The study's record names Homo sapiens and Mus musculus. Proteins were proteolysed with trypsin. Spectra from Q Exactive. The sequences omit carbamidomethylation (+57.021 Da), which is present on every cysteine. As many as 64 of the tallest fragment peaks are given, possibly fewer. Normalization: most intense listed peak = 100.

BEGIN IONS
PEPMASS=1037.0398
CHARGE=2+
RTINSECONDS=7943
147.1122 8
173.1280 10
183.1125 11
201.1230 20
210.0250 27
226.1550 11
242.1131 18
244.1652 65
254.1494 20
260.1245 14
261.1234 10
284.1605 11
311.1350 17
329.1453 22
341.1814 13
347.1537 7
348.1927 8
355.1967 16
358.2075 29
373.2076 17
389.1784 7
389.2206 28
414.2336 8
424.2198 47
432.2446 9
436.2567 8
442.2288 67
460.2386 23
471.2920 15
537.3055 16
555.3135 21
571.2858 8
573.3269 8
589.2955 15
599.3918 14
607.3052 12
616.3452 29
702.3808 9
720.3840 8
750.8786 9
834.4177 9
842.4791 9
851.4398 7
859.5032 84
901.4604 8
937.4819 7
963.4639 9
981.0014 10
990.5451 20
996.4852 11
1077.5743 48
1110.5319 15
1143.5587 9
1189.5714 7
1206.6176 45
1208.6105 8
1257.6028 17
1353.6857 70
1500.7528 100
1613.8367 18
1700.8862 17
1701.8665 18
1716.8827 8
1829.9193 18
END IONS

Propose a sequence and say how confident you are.
ISATSIFFESMPYKLNPK
How sure: 99%
Alternatives: none

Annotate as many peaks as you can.
1500.7528 y12; 859.5032 y7; 1353.6857 y11; 442.2288 b5-H2O; 244.1652 y2; 1077.5743 y9; 1206.6176 y10; 616.3452 int. PYKLN; 358.2075 y3; 389.2206 int. PYK; 460.2386 b5; 555.3135 b6-H2O; 201.1230 b2; 990.5451 y8; 254.1494 b3-H2O; 1829.9193 b16; 242.1131 int. SAT-H2O; 1613.8367 y13; 373.2076 b4; 355.1967 b4-H2O; 471.2920 y4; 599.3918 y5; 260.1245 int. SAT; 341.1814 y3-NH3; 183.1125 b2-H2O; 226.1550 y2-H2O; 261.1234 int. PY; 173.1280 a2; 432.2446 a5; 842.4791 y7-NH3; 702.3808 b7-H2O; 750.8786 y12²⁺; 573.3269 b6; 901.4604 y15²⁺; 147.1122 y1; 348.1927 int. SIF; 347.1537 int. SATS